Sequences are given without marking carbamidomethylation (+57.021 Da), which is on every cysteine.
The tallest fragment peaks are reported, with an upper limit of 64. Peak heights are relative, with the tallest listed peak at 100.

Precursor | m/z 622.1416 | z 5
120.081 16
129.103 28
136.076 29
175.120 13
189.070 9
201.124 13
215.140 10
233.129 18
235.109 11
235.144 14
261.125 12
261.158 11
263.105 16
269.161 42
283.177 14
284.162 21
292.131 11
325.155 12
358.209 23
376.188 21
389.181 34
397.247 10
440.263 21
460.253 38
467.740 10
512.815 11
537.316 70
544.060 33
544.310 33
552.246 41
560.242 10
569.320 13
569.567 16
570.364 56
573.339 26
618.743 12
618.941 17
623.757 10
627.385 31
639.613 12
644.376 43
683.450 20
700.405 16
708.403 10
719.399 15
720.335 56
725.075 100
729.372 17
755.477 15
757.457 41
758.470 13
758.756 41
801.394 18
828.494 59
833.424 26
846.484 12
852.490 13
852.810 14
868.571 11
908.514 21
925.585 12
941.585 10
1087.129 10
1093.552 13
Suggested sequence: PYQYPALTPEQKKELSDIAHRIVAPGKG (confidence 90%)
Modifications: none
Chemical formula: C141H224N38O41
Cleavages seen: 8 of 27
Protein: Fructose-bisphosphate aldolase A (ALDOA, P04075)
Location: 2-29
Species: Homo sapiens
Measured neutral mass: 3105.672 Da
Matched peaks: [(261.158, "y3"), (358.209, "y4"), (725.075, "y20+++"), (758.756, "y21+++"), (852.490, "y24+++"), (261.125, "b2"), (389.181, "b3"), (552.246, "b4"), (720.335, "b6"), (833.424, "b7"), (708.403, "y14-H2O++"), (233.129, "a2"), (618.743, "parent-NH3^5"), (283.177, "int PGK"), (136.076, "imm. Y"), (618.941, "parent-NH3^5 13C")]

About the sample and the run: This one is from Homo sapiens. MS/MS fragmentation: HCD.